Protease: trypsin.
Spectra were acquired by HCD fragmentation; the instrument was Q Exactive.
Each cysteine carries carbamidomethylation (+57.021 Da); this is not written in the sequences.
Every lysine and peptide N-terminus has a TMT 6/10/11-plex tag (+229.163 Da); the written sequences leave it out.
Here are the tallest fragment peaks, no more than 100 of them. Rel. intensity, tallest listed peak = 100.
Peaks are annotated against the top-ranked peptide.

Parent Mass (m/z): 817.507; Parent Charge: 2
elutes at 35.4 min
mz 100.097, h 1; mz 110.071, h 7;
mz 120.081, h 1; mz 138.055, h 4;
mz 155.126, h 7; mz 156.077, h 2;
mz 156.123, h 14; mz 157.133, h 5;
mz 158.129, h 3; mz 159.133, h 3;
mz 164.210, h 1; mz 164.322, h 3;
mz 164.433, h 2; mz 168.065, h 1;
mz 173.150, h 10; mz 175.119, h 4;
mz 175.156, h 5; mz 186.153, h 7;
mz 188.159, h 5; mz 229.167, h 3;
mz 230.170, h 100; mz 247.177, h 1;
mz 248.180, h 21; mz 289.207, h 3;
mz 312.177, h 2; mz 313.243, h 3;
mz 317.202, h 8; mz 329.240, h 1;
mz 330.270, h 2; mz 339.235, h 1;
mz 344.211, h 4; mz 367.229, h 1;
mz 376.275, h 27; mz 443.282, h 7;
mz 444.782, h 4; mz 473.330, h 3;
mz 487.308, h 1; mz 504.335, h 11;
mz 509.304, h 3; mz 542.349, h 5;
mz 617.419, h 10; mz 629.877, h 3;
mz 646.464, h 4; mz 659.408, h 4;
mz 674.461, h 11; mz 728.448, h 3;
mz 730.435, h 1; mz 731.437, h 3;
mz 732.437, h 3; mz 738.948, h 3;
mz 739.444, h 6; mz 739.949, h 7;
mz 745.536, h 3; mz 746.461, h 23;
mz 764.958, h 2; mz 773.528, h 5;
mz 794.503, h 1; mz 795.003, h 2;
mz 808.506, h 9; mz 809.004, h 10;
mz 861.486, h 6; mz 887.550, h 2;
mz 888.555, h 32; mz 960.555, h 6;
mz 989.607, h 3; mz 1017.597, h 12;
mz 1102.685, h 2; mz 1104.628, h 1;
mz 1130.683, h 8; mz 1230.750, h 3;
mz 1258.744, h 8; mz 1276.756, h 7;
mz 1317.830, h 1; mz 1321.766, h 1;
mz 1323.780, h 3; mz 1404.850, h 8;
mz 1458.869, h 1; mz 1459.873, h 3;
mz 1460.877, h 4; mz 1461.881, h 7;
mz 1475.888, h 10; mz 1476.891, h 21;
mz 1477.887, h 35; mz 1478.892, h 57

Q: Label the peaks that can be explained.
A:
- y1 +K, 376.275
- y2 +Q, 504.335
- y3 +L, 617.419
- y4 +E, 746.461
- y5 +D, 861.486
- y6 +V, 960.555
- y7 2+ +K, 659.408
- b1 +S, 317.202
- b2 +K, 674.461
- b3 +V, 773.528
- b4 +D, 888.555
- b4 2+, 444.782
- b5 +E, 1017.597
- b5 2+, 509.304
- b6 +L, 1130.683
- b7 +Q, 1258.744
- b7 2+, 629.877
- y2-NH3, 487.308
- y4-H2O, 728.448
- a1, 289.207
- a2, 646.464
- a3, 745.536
- a5, 989.607
- a6, 1102.685
- a7, 1230.750
- parent-H2O 2+, 808.506
- intact tag, 230.170
- parent-H2O 2+ isotope, 809.004

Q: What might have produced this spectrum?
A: SKVDELQK
Conf.: confident

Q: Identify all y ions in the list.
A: y1, y2, y3, y4, y5, y6 and y7.

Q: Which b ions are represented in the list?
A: b1, b2, b3, b4, b5, b6 and b7.